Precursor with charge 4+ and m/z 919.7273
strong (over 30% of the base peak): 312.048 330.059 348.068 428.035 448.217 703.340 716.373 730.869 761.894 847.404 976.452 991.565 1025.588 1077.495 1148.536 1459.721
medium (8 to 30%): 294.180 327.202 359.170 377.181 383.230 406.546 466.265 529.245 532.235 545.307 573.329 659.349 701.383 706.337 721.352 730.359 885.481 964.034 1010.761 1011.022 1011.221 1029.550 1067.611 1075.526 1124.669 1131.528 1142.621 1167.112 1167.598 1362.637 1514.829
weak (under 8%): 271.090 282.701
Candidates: {"FTQAGAEVSALLGRIPSAVGYQPTLATEMGNLQER": "highly likely"}
PTMs: none
Molecular formula: C160H259N45O52S
Calculated mass: 3674.8726 Da
Precursor error: +2.0 ppm
Backbone bonds with an ion: 14 of 34
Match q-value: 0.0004
Species: Caulobacter vibrioides
Neutral mass: 3674.880 Da
Stretches of unproven order: F1-Q3, G5-L11, L12-R14, P16-A18, V19-Q22, P23-L25, L32-R35
Fragment annotation: 847.404 = y7, 716.373 = y6, 1459.721 = y13, 1077.495 = y9, 1148.536 = y10, 976.452 = y8, 448.217 = b4, 1514.829 = b15, 730.359 = y13²⁺, 1075.526 = b11, 1131.528 = y10-NH3, 377.181 = b3, 885.481 = b18²⁺, 701.383 = b14²⁺, 659.349 = y5, 359.170 = b3-H2O, 721.352 = y13-H2O²⁺, 383.230 = int PTLA, 545.307 = y4

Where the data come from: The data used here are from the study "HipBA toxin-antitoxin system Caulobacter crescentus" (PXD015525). Sample: Caulobacter vibrioides NA1000. Recorded for this sample: strain: NA1000; material: cells; genotype: wild type; time: exponential phase; medium: PYE; extract: SCX fraction, IMAC phosphopeptide enrichment. Protease used: trypsin. Recorded with HCD fragmentation (instrument: Q Exactive).